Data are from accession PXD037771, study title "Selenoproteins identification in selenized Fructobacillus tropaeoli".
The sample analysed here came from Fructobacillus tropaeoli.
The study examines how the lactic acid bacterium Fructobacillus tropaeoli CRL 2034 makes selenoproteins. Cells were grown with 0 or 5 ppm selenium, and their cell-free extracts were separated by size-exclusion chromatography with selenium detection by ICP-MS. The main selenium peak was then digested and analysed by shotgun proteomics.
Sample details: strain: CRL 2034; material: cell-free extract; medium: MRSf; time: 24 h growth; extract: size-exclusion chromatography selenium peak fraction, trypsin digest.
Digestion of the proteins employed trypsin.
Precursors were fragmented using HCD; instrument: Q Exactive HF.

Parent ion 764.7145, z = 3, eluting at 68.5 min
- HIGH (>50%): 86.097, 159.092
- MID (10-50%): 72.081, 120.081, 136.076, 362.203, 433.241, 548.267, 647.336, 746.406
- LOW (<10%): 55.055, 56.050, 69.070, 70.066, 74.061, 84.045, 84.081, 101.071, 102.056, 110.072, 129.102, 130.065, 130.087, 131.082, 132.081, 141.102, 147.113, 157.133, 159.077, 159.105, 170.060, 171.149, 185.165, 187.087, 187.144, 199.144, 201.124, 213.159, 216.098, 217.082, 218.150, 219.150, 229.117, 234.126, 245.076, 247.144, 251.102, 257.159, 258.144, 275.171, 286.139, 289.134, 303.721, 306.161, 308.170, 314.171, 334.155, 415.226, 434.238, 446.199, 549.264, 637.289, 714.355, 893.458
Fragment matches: 72.081 is imm V; 74.061 is y1 2+; 84.045 is imm E-H2O; 84.081 is imm K-NH3; 86.097 is imm L/I; 101.071 is imm Q; 102.056 is imm E; 110.072 is imm H; 120.081 is imm F; 129.102 is y1-H2O; 130.087 is y1-NH3; 131.082 is a2; 147.113 is y1; 159.077 is b2; 159.092 is imm W; 171.149 is internal VV-CO; 199.144 is internal VV; 216.098 is internal SQ; 219.150 is internal FV-CO; 247.144 is internal FV; 257.159 is y2-H2O; 258.144 is y2-NH3; 275.171 is y2; 286.139 is internal VDA; 306.161 is internal WF-CO; 314.171 is internal VVD; 334.155 is internal WF; 362.203 is y3; 415.226 is y4-H2O; 433.241 is y4; 446.199 is b5-H2O; 548.267 is y5; 647.336 is y6; 714.355 is b7; 746.406 is y7
Possible identities:
#1 SAFSALHEADAIWFVVDASQK: 99%
Molecular formula: C105H154N26O32; Precursor mass error: -0.3 ppm; Intensity explained: 81%; From protein: GTPase Era (era, A0ABM9MSW9); Precursor neutral mass: 2291.122 Da; Residues the ladder does not order: S1-A2, F3-H7, E8-F14